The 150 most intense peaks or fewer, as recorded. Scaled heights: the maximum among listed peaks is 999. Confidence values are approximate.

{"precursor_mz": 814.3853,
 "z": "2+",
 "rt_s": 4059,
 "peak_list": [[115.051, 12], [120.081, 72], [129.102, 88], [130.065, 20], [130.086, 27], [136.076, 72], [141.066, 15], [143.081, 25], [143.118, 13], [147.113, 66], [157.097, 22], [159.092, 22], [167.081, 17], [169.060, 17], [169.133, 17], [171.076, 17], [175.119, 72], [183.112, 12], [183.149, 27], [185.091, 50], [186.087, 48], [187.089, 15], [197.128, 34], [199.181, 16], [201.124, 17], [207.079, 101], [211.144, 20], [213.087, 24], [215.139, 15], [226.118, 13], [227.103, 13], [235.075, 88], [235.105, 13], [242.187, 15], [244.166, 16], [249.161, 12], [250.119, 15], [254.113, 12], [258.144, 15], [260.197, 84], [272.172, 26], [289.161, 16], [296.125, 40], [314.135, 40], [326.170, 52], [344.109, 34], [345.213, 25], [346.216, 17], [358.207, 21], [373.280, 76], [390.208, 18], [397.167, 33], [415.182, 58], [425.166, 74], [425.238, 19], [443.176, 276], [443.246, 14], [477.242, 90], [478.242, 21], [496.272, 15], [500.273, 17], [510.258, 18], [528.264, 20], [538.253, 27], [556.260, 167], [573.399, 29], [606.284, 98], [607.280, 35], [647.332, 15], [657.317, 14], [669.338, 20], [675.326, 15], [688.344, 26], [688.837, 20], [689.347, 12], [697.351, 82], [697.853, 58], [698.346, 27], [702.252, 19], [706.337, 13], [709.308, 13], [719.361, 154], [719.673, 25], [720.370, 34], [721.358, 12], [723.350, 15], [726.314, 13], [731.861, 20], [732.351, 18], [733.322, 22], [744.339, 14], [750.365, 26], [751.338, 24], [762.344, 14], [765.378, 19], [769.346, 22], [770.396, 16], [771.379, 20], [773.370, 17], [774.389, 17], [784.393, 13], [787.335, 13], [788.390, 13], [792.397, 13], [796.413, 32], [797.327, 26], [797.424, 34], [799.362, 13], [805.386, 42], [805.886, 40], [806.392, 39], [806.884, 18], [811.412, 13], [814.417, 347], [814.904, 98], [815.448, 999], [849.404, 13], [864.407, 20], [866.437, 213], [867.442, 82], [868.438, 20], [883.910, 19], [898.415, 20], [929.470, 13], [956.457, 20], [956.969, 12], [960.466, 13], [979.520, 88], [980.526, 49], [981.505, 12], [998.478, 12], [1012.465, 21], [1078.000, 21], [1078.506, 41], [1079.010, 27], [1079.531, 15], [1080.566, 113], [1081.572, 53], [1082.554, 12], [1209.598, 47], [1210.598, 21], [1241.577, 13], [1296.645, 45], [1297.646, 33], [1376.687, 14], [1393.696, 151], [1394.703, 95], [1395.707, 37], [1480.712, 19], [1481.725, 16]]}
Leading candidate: M[Oxidation]SPSETLFLESTNR [0.99]
Modifications: oxidation on M1; Chemical formula: C68H110N18O26S; Monoisotopic mass: 1626.7559 Da; Explained intensity: 36%; Bond coverage: 13 of 13; Protein match: Ras-related GTP-binding protein D (Rragd, Q7TT45); Protein positions: 135-148; Precursor neutral mass: 1626.756 Da
Matched peaks: F immonium = 120.081, b2-CH4SO = 171.076, y1 = 175.119, a2 = 207.079, b2 = 235.075, y2 = 289.161, int PSE-H2O = 296.125, int PSE = 314.135, y3 = 390.208, int PSET = 415.182, y4 = 477.242, y4 iso1 = 478.242, int PSETL = 528.264, y5 = 606.284, y12-H2O 2+ = 688.344, y12-NH3 2+ = 688.837, y12 2+ = 697.351, y12 2+ iso1 = 697.853, y6 = 719.361, y6 iso1 = 720.370, y13-H2O 2+ = 731.861, y13-NH3 2+ = 732.351, precursor-H2O 2+ = 805.386, precursor-H2O 2+ iso1 = 805.886, precursor-H2O 2+ iso2 = 806.392, y7-NH3 = 849.404, y7 = 866.437, y7 iso1 = 867.442, y7 iso2 = 868.438, y8 = 979.520, y8 iso1 = 980.526, y9 = 1080.566, y9 iso1 = 1081.572, y10 = 1209.598, y10 iso1 = 1210.598, y11 = 1296.645, y11 iso1 = 1297.646, y12 = 1393.696, y12 iso1 = 1394.703, y12 iso2 = 1395.707, y13 = 1480.712, y13 iso1 = 1481.725

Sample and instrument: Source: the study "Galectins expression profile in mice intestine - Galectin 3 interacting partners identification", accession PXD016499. The sample was obtained from Mus musculus. Sample conditions: strain: C57BL/6; material: jejunum enterocytes. Proteins were proteolysed with trypsin. Precursor fragmentation: HCD.